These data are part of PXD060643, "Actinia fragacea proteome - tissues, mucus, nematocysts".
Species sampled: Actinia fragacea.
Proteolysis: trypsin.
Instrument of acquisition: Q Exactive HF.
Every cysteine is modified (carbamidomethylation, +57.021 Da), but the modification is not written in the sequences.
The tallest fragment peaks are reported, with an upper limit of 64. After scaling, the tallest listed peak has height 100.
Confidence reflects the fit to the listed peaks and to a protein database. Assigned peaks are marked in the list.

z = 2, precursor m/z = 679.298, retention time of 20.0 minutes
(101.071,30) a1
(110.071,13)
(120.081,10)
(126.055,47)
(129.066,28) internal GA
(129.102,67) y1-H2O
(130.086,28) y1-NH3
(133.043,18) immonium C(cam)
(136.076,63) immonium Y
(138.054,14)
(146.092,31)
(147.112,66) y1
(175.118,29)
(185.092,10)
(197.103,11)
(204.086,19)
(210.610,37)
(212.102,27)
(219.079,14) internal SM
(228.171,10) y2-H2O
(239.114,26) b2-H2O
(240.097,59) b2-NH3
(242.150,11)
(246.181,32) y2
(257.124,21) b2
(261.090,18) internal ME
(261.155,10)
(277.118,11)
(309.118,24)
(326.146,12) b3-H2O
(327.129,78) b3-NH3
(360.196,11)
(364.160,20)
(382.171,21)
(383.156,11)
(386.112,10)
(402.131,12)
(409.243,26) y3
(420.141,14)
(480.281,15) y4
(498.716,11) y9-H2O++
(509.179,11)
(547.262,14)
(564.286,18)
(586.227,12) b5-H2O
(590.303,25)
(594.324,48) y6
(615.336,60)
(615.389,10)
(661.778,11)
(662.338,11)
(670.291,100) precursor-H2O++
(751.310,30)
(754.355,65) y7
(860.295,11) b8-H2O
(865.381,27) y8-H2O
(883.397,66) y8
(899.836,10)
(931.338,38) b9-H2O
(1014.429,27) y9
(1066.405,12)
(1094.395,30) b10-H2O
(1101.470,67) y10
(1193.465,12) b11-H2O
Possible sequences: {"QQSMECGGAYVK": "99%"}
PTMs: only the fixed ones
Monoisotopic mass: 1356.5802 Da
Share of listed intensity explained: 65%
Bond coverage: 9 of 11
Protein match: Calnexin-like (LOC116292589, A0A6P8HHA9)
Protein positions: 171-182
Neutral mass: 1356.581 Da
Specificity: one end was not made by the enzyme
Order taken from the database: none